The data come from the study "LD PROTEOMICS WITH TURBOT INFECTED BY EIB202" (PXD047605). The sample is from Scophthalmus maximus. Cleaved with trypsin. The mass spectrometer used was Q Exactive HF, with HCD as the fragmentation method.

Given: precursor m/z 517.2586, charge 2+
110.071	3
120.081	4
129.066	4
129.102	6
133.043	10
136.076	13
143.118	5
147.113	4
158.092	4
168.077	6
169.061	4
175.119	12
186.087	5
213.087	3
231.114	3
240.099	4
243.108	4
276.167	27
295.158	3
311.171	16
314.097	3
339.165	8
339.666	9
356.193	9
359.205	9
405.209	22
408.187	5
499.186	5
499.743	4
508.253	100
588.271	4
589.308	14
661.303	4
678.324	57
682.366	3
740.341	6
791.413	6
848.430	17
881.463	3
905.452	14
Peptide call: QGGLC(cam)LETR (confident, 99%)
Modifications: carbamidomethylation on C5; Elemental formula: C41H72N14O15S; Theoretical neutral mass: 1032.5022 Da; Bonds covered: 7 of 8; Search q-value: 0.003; Neutral mass: 1032.503 Da; Order not fixed by the main ion series: C5-L6
Peaks accounted for: 508.253 [precursor-H2O(2+)], 678.324 [y5], 276.167 [y2], 405.209 [y3], 848.430 [y7], 905.452 [y8], 175.119 [y1], 133.043 [immonium C(cam)], 339.666 [y5(2+)], 356.193 [b4], 339.165 [b4-NH3], 740.341 [b7-H2O], 168.077 [b2-H2O], 791.413 [y6], 186.087 [b2], 169.061 [b2-NH3], 243.108 [b3], 661.303 [y5-NH3], 158.092 [a2]